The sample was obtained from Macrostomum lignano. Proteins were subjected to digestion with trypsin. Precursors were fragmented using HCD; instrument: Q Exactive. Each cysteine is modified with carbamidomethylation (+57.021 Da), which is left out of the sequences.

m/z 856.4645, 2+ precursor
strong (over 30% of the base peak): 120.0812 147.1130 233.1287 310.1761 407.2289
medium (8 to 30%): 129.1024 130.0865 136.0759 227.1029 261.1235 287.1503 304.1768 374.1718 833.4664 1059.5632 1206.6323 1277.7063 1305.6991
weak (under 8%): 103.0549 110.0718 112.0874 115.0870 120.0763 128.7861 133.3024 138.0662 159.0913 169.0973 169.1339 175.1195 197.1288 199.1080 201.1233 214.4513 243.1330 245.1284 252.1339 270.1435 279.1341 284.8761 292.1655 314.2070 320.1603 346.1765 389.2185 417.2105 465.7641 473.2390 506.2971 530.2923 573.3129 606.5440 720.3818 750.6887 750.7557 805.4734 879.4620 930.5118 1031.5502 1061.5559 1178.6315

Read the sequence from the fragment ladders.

For the precursor at m/z 856.4645 in charge state 2+, the neutral mass is 1710.914 Da.

Reading from the C-terminal end, the y series starts at water plus a proton (19.018):
y1 147.1130: +128.0952 = K
y2 310.1761: +163.0631 = Y
y3 407.2289: +97.0528 = P
y4 506.2971: +99.0682 = V
y(n) 879.4620: +373.1649 = an unread stretch
Gap from the last y ion to MH+: 832.46 = an unread stretch

b ladder (N-terminus first), start = proton (1.007):
b2 304.1768: +303.1695 = a gap consistent with F + R
b(n) 573.3129: +269.1361 = an unread stretch
b(n) 720.3818: +147.0689 = F
b(n) 833.4664: +113.0846 = L/I
b(n) 930.5118: +97.0454 = P
b(n) 1059.5632: +129.0514 = E
b(n) 1206.6323: +147.0691 = F
b(n) 1305.6991: +99.0668 = V
Last b ion to MH+ minus water: 388.21 = an unread stretch

Combined: [303.1695 Da][269.1361 Da]FLPEFVPYK. These steps give only the mass of each gap. L stands for leucine or isoleucine, which have the same mass.

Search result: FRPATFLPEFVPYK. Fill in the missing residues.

303.1695 Da is FR, whose residues add up to 303.170.
269.1361 Da is PAT, whose residues add up to 269.138.
The peptide's calculated mass is 1710.913 Da.

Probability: 99%
Labelled peaks:
y3 407.23
int. PY-CO 233.13
imm F 120.08
y1 147.11
y2 310.18
a11 1277.71
int. PY 261.12
b2-NH3 287.15
y1-H2O 129.10
b9 1059.56
y1-NH3 130.09
b7 833.47
int. PE 227.10
b11 1305.70
b10 1206.63
int. PEF 374.17
b2 304.18
imm Y 136.08
y4 506.30
b6 720.38
y2-H2O 292.17
y3-H2O 389.22
y7 879.46
a10 1178.63
a7 805.47
int. PE-CO 199.11
int. PA 169.10
int. VP 197.13
int. PEFV 473.24
b8++ 465.76
int. ATF 320.16
int. VP-CO 169.13
int. PATF 417.21
int. PAT 270.14
b8 930.51
b5 573.31
int. PAT-H2O 252.13
imm R-NH3 112.09